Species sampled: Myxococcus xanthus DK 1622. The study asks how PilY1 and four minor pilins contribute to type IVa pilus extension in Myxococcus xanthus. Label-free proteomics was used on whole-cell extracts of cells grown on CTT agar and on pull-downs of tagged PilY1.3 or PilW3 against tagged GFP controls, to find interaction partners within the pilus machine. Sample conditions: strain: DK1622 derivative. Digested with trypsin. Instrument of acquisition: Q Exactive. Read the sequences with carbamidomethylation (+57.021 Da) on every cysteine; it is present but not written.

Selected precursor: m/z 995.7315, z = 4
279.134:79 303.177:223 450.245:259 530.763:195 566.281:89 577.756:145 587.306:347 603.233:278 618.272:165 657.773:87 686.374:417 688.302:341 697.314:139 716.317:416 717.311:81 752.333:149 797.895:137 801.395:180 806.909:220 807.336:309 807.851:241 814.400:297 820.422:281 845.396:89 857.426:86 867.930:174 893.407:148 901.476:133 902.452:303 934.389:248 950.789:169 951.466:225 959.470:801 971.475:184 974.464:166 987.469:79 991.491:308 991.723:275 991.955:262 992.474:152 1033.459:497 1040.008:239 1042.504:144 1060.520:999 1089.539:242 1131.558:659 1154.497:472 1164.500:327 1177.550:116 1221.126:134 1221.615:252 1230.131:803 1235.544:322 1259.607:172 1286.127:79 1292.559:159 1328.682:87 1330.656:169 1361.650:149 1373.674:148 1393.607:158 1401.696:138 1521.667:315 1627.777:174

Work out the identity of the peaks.
mz,ion
303.18,y2 +QR
450.25,y3 +F
587.31,y4 +H
686.37,y5 +V
801.40,y6 +D
902.45,y7 +T
959.47,y8 +G
1060.52,y9 +T
530.76,y9^2
1131.56,y10 +A
566.28,y10^2
1259.61,y11 +Q
1330.66,y12 +A
1401.70,y13 +A
1627.78,y15 +PE
814.40,y15^2
971.48,y18^2 +DKA
1040.01,y19^2 +H
1089.54,y20^2 +V
1230.13,y23^2 +PAL
820.42,y23^3
603.23,b6
716.32,b7 +I
934.39,b9 +SM
1033.46,b10 +V
1164.50,b11 +M
1235.54,b12 +A
618.27,b12^2
1292.56,b13 +G
1393.61,b14 +T
697.31,b14^2
1521.67,b15 +Q
845.40,b17^2 +PA
951.47,b19^2 +LV
1177.55,b35^3
1042.50,y9-H2O
1221.13,y23-H2O^2
1221.62,y23-NH3^2
688.30,b14-H2O^2
752.33,b15-H2O^2
893.41,b18-NH3^2
991.49,parent-NH3^4

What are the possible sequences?
MGYGGHISMVMAGTQPALVHDKAPEAAQATGTDVHFQR
Estimated confidence: confident, 99%

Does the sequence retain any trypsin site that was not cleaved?
Yes; the enzyme missed 1, after K22.

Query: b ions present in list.
b6, b7, b9, b10, b11, b12, b13, b14, b15, b17, b19 and b35.

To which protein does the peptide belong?
Lipoprotein (MXAN_1342, Q1DCM4), residues 239 to 276.

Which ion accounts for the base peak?
The ion observed at m/z 1060.520 is y9. It represents the last 9 residues (TGTDVHFQR), charge 1+.